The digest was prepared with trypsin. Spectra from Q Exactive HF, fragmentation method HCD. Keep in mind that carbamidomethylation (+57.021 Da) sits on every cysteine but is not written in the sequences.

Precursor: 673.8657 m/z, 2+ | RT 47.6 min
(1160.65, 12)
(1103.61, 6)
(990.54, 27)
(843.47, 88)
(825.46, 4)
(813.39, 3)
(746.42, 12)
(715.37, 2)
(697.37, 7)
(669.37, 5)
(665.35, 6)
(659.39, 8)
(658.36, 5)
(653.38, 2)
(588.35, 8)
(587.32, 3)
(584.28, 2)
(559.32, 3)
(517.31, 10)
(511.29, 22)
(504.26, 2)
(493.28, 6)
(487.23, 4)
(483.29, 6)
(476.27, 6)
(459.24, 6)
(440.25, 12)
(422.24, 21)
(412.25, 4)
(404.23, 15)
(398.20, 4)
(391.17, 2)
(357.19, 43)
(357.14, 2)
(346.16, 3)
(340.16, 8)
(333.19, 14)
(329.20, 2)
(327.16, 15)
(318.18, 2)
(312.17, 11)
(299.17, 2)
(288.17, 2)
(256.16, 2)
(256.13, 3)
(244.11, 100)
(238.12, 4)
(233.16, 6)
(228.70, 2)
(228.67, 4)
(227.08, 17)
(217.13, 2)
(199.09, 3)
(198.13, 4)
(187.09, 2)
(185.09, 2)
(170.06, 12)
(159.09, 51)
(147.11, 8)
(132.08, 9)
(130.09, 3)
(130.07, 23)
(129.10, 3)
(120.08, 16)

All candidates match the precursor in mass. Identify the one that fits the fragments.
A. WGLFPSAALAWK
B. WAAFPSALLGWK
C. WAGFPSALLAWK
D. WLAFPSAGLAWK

Result: A, WGLFPSAALAWK. b and y ion matches: 15 for A, 3 for B, 5 for C and 5 for D.

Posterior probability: 0.99
Assignments: 147.11 [y1]; 333.19 [y2]; 404.23 [y3]; 517.31 [y4]; 588.35 [y5]; 659.39 [y6]; 746.42 [y7]; 843.47 [y8]; 422.24 [y8++]; 990.54 [y9]; 1103.61 [y10]; 1160.65 [y11]; 244.11 [b2]; 357.19 [b3]; 504.26 [b4]; 129.10 [y1-H2O]; 130.09 [y1-NH3]; 825.46 [y8-H2O]; 329.20 [a3]; 476.27 [a4]; 665.35 [prec-NH3++]; 185.09 [int(PS)]; 238.12 [int(PSA-H2O)]; 256.13 [int(PSA)]; 318.18 [int(GLF)]; 327.16 [int(PSAA)]; 440.25 [int(PSAAL)]; 511.29 [int(PSAALA)]; 120.08 [Imm-F]; 159.09 [Imm-W]